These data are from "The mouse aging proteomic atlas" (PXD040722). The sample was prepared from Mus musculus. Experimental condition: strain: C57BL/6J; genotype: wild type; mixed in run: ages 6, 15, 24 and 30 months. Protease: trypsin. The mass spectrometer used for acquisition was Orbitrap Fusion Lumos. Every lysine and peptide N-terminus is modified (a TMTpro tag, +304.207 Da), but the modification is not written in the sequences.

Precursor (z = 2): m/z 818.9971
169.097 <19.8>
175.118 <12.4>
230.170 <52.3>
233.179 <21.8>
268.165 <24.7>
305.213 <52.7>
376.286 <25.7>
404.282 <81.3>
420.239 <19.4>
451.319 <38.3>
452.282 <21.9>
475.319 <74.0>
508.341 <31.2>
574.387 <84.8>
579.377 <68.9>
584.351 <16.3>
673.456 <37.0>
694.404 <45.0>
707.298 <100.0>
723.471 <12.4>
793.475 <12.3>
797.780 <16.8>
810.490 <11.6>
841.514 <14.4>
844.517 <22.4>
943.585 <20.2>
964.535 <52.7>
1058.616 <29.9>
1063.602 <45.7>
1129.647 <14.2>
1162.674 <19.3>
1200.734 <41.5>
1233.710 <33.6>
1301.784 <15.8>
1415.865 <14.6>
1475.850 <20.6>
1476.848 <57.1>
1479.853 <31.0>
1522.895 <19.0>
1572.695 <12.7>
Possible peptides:
#1 VAVVGNVDAGK (99%)
PTMs: only the fixed ones
Chemical formula: C60[13C]14H127N15[15N]4O21
Theoretical neutral mass: 1635.9805 Da
Mass error: -0.5 ppm
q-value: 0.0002
Protein match: GTP-binding protein 1 (Gtpbp1, O08582)
Protein's organism: Mus musculus
Order taken from the database: G5-N6
Peak assignments: cleaved tag (305.213); a(1) (376.286); b(1) (404.282); y(1) (451.319); b(2) (475.319); y(2) (508.341); b(3) (574.387); y(3) (579.377); b(4) (673.456); y(4) (694.404); y(5) (793.475); precursor-NH3++ (810.490); b(6) (844.517); b(7) (943.585); y(7) (964.535); b(8) (1058.616); y(8) (1063.602); b(9) (1129.647); y(9) (1162.674); y(10) (1233.710)